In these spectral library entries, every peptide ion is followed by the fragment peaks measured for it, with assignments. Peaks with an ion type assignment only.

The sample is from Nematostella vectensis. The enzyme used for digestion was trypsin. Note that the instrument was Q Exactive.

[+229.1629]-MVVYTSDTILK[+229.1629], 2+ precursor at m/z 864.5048
mass:1367.795 | y:0.13 | ion:y10 / mass:1352.730 | y:0.08 | ion:b10 / mass:1268.726 | y:0.23 | ion:y9 / mass:1239.647 | y:0.09 | ion:b9
mass:1221.635 | y:0.09 | ion:b9-H2O / mass:1211.655 | y:0.03 | ion:a9 / mass:1169.660 | y:0.33 | ion:y8 / mass:1151.641 | y:0.02 | ion:y8-H2O
mass:1126.562 | y:0.18 | ion:b8 / mass:1108.556 | y:0.05 | ion:b8-H2O / mass:1098.563 | y:0.02 | ion:a8 / mass:1025.515 | y:0.27 | ion:b7
mass:1006.597 | y:0.23 | ion:y7 / mass:910.487 | y:0.04 | ion:b6 / mass:905.549 | y:0.18 | ion:y6 / mass:892.475 | y:0.02 | ion:b6-H2O
mass:855.498 | y:0.10 | ion:precursor-H2O++ / mass:823.456 | y:0.15 | ion:b5 / mass:818.516 | y:0.08 | ion:y5 / mass:805.446 | y:0.02 | ion:b5-H2O
mass:795.460 | y:0.02 | ion:a5 / mass:722.409 | y:0.28 | ion:b4 / mass:703.490 | y:0.35 | ion:y4 / mass:694.415 | y:0.05 | ion:a4
mass:602.442 | y:0.11 | ion:y3 / mass:559.346 | y:0.57 | ion:b3 / mass:531.352 | y:0.08 | ion:a3 / mass:489.358 | y:0.39 | ion:y2
mass:460.278 | y:0.72 | ion:b2 / mass:432.283 | y:0.16 | ion:a2 / mass:376.275 | y:0.58 | ion:y1 / mass:361.210 | y:0.67 | ion:b1
mass:333.215 | y:0.23 | ion:a1 / mass:230.170 | y:1.00 | ion:intact tag / mass:136.075 | y:0.05 | ion:immonium Y
Assignment confidence: near certain

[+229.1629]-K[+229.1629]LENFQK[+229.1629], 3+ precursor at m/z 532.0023
mass:1218.717 | y:0.16 | ion:b6 / mass:1190.721 | y:0.08 | ion:a6 / mass:1090.659 | y:0.15 | ion:b5 / mass:1007.564 | y:0.11 | ion:y6
mass:943.593 | y:0.25 | ion:b4 / mass:915.601 | y:0.09 | ion:a4 / mass:894.485 | y:0.07 | ion:y5 / mass:829.550 | y:0.37 | ion:b3
mass:801.556 | y:0.13 | ion:a3 / mass:765.440 | y:0.17 | ion:y4 / mass:700.508 | y:0.13 | ion:b2 / mass:651.398 | y:0.13 | ion:y3
mass:587.424 | y:0.27 | ion:b1 / mass:559.430 | y:0.22 | ion:a1 / mass:525.996 | y:0.10 | ion:precursor-H2O+++ / mass:504.335 | y:0.16 | ion:y2
mass:487.306 | y:0.07 | ion:y2-NH3 / mass:376.274 | y:0.38 | ion:y1 / mass:230.169 | y:1.00 | ion:intact tag / mass:120.080 | y:0.16 | ion:immonium F
mass:102.055 | y:0.04 | ion:immonium E / mass:101.070 | y:0.04 | ion:immonium Q
Assignment confidence: near certain

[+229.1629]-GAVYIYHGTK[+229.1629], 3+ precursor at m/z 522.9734
mass:1090.583 | y:0.01 | ion:b8 / mass:896.504 | y:0.16 | ion:b6 / mass:868.511 | y:0.05 | ion:a6 / mass:834.464 | y:0.10 | ion:y5
mass:733.442 | y:0.46 | ion:b5 / mass:705.447 | y:0.07 | ion:a5 / mass:671.401 | y:0.45 | ion:y4 / mass:653.390 | y:0.11 | ion:y4-H2O
mass:620.358 | y:0.76 | ion:b4 / mass:592.363 | y:0.09 | ion:a4 / mass:534.343 | y:0.75 | ion:y3 / mass:516.333 | y:0.05 | ion:y3-H2O
mass:477.322 | y:0.16 | ion:y2 / mass:457.295 | y:0.38 | ion:b3 / mass:429.301 | y:0.05 | ion:a3 / mass:376.274 | y:0.15 | ion:y1
mass:376.219 | y:0.01 | ion:internal-VYI / mass:358.227 | y:0.10 | ion:b2 / mass:330.232 | y:0.02 | ion:a2 / mass:301.128 | y:0.07 | ion:internal-YH
mass:296.134 | y:0.01 | ion:internal-HGT / mass:287.190 | y:0.02 | ion:b1 / mass:273.133 | y:0.04 | ion:internal-YH-CO / mass:230.169 | y:0.23 | ion:intact tag
mass:195.087 | y:0.09 | ion:internal-HG / mass:167.092 | y:0.02 | ion:internal-HG-CO / mass:136.075 | y:0.77 | ion:immonium Y / mass:110.071 | y:1.00 | ion:immonium H
Assignment confidence: near certain

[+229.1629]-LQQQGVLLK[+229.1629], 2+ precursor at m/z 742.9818
mass:1142.708 | y:0.10 | ion:y8 / mass:1125.679 | y:0.03 | ion:y8-NH3 / mass:1109.686 | y:0.09 | ion:b8 / mass:1014.646 | y:0.06 | ion:y7
mass:996.600 | y:0.13 | ion:b7 / mass:886.591 | y:0.09 | ion:y6 / mass:883.516 | y:0.18 | ion:b6 / mass:855.522 | y:0.07 | ion:a6
mass:784.449 | y:0.11 | ion:b5 / mass:758.531 | y:0.16 | ion:y5 / mass:734.466 | y:0.17 | ion:precursor-NH3++ / mass:727.428 | y:0.10 | ion:b4
mass:701.510 | y:0.05 | ion:y4 / mass:699.434 | y:0.04 | ion:a4 / mass:602.442 | y:0.17 | ion:y3 / mass:599.370 | y:0.13 | ion:b3
mass:571.377 | y:0.04 | ion:a3 / mass:489.358 | y:0.16 | ion:y2 / mass:471.312 | y:0.16 | ion:b2 / mass:376.275 | y:0.43 | ion:y1
mass:343.253 | y:0.25 | ion:b1 / mass:315.258 | y:0.14 | ion:a1 / mass:230.170 | y:1.00 | ion:intact tag / mass:101.071 | y:0.04 | ion:immonium Q
Assignment confidence: near certain

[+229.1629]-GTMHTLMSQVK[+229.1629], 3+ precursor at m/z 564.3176
mass:1070.528 | y:0.05 | ion:b8-H2O / mass:1035.620 | y:0.03 | ion:y7 / mass:934.572 | y:0.08 | ion:y6 / mass:870.467 | y:0.15 | ion:b6
mass:852.455 | y:0.22 | ion:b6-H2O / mass:842.474 | y:0.10 | ion:a6 / mass:821.485 | y:0.33 | ion:y5 / mass:757.383 | y:0.99 | ion:b5
mass:739.373 | y:1.00 | ion:b5-H2O / mass:729.388 | y:0.15 | ion:a5 / mass:690.442 | y:0.49 | ion:y4 / mass:656.335 | y:0.72 | ion:b4
mass:628.340 | y:0.15 | ion:a4 / mass:603.409 | y:0.13 | ion:y3 / mass:586.381 | y:0.12 | ion:y3-NH3 / mass:519.279 | y:0.72 | ion:b3
mass:501.267 | y:0.04 | ion:b7++ / mass:491.283 | y:0.10 | ion:a3 / mass:475.343 | y:0.37 | ion:y2 / mass:388.237 | y:0.13 | ion:b2
mass:376.274 | y:0.60 | ion:y1 / mass:370.156 | y:0.03 | ion:internal-TMH / mass:230.169 | y:0.58 | ion:intact tag / mass:216.097 | y:0.06 | ion:internal-SQ
mass:215.138 | y:0.06 | ion:internal-TL / mass:187.143 | y:0.10 | ion:internal-TL-CO / mass:110.071 | y:0.99 | ion:immonium H / mass:104.053 | y:0.06 | ion:immonium M
mass:101.071 | y:0.06 | ion:immonium Q
Assignment confidence: near certain